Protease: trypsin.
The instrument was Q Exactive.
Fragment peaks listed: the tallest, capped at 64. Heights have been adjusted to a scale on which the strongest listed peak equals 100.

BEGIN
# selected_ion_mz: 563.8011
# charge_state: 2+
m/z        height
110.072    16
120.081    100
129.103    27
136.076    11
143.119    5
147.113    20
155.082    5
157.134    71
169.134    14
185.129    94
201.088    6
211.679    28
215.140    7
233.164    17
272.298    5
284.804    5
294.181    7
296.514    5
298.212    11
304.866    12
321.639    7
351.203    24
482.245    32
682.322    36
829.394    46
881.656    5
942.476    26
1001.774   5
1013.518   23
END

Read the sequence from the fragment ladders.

The 2+ precursor at m/z 563.8011 corresponds to a neutral mass of 1125.588 Da.

y-ion ladder, read starting at the C-terminus, from H2O plus a proton (19.018):
y1 147.113: +128.095 = K
y2 294.181: +147.068 = F
y3 351.203: +57.022 = G
y4 482.245: +131.042 = M
y6 682.322: +200.077 = maybe A + E, or C + P; order not shown
y7 829.394: +147.072 = F
y8 942.476: +113.082 = L/I
y9 1013.518: +71.042 = A
Interval from the last y ion to the full peptide (MH+): 113.08 = L/I

For the b series, read from the N-terminus and start from a proton (1.007):
b2 185.129: +184.122 = maybe A + L/I; order not shown
b3 298.212: +113.083 = L/I

Putting the steps together: LALF{200.077}MGFK. This is not a full sequence. L stands for leucine or isoleucine, which have the same mass.

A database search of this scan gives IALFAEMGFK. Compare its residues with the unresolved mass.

200.077: AE, 200.080 by calculation
Calculated mass 1125.589 Da; observed 1125.588 Da.

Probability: 0.99
Explained peaks:
| m/z | ion |
|---|---|
| 147.113 | y1 |
| 294.181 | y2 |
| 351.203 | y3 |
| 482.245 | y4 |
| 682.322 | y6 |
| 829.394 | y7 |
| 942.476 | y8 |
| 1013.518 | y9 |
| 185.129 | b2 |
| 298.212 | b3 |
| 129.103 | y1-H2O |
| 157.134 | a2 |
| 201.088 | AE internal |
| 120.081 | imm. F |